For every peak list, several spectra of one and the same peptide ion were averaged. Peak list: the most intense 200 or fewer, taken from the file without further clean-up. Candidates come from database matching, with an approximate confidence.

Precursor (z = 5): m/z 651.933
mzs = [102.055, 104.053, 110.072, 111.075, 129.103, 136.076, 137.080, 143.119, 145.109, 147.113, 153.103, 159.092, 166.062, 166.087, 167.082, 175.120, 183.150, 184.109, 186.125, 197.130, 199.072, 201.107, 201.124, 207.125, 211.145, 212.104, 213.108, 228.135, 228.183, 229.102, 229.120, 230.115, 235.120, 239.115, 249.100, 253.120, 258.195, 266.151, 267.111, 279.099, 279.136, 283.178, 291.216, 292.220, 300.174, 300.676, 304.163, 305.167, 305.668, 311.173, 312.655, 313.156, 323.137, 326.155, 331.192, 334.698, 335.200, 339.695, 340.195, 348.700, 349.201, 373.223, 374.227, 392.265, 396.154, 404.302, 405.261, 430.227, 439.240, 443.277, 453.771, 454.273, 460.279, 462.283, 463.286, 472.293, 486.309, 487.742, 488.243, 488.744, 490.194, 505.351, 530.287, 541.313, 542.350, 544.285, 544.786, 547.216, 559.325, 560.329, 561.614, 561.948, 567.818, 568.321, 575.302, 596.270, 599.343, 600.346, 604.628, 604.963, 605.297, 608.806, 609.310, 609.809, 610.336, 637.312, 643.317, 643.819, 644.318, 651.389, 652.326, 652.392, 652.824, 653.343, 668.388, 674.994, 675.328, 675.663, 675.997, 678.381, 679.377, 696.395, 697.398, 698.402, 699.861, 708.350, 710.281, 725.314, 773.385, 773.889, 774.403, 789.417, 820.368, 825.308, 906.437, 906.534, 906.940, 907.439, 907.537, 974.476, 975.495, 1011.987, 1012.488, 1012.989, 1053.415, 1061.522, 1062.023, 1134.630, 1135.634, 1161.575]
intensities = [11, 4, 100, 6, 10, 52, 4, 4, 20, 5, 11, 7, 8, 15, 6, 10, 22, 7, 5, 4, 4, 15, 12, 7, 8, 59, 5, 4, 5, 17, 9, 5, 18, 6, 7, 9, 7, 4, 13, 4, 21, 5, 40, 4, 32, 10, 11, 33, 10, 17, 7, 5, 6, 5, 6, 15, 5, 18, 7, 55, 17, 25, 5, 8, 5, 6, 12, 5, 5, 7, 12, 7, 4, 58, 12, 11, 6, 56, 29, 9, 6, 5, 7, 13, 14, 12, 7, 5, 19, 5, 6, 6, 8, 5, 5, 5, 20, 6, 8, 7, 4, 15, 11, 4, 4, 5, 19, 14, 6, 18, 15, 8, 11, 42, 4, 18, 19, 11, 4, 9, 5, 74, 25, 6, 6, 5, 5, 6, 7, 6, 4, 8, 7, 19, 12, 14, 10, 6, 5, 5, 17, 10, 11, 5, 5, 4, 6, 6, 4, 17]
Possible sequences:
- [+144.1021]-IDVSHYDIESLEHEPNVPMPIPHGNK[+144.1021] (prob. 0.99)
Calculated mass: 3254.6274 Da
Fragment matches:
102.055  immonium E
104.053  immonium M
110.072  immonium H
111.075  immonium H M+1
136.076  immonium Y
137.080  immonium Y M+1
145.109  intact tag
183.150  PI-CO internal
184.109  PN-CO internal
197.130  VP internal
201.107  PM-CO internal
201.124  SL internal
207.125  PH-CO internal
211.145  PI internal
212.104  PN internal
213.108  PN internal M+1
229.102  PM internal
229.120  DI internal
235.120  PH internal
239.115  EH-CO internal
249.100  EH-H2O internal
258.195  b1
267.111  EH internal
279.099  YD internal
291.216  y1
292.220  y1 M+1
300.174  y4(2+)
300.676  y4(2+) M+1
311.173  PNV internal
326.155  PMP internal
339.695  b5-H2O(2+)
340.195  b5-H2O(2+) M+1
348.700  b5(2+)
349.201  b5(2+) M+1
373.223  b2
374.227  b2 M+1
396.154  EHE internal
405.261  y2
430.227  b6(2+)
439.240  PMPI internal
453.771  y7(2+)
454.273  y7(2+) M+1
462.283  y3
463.286  y3 M+1
472.293  b3
487.742  b7(2+)
488.243  b7(2+) M+1
488.744  b7(2+) M+2
541.313  b4-H2O
544.285  b8(2+)
544.786  b8(2+) M+1
559.325  b4
560.329  b4 M+1
561.614  b13(3+)
561.948  b13(3+) M+1
567.818  y9(2+)
568.321  y9(2+) M+1
599.343  y4
600.346  y4 M+1
604.628  b14(3+)
604.963  b14(3+) M+1
605.297  b14(3+) M+2
608.806  b9(2+)
609.310  b9(2+) M+1
609.809  b9(2+) M+2
643.317  b10-H2O(2+)
643.819  b10-H2O(2+) M+1
644.318  b10-H2O(2+) M+2
674.994  b16(3+)
675.328  b16(3+) M+1
675.663  b16(3+) M+2
675.997  b16(3+) M+3
699.861  b11-H2O(2+)
773.385  b12(2+)
773.889  b12(2+) M+1
774.403  b12(2+) M+2
906.437  b14(2+)
906.534  y7
906.940  b14(2+) M+1
907.439  b14(2+) M+2
907.537  y7 M+1
974.476  b7
1011.987  b16(2+)
1012.488  b16(2+) M+1
1012.989  b16(2+) M+2
1061.522  b17(2+)
1062.023  b17(2+) M+1
1134.630  y9
1135.634  y9 M+1

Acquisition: The analysed material came from Plasmodium falciparum. Fragmentation was carried out by HCD.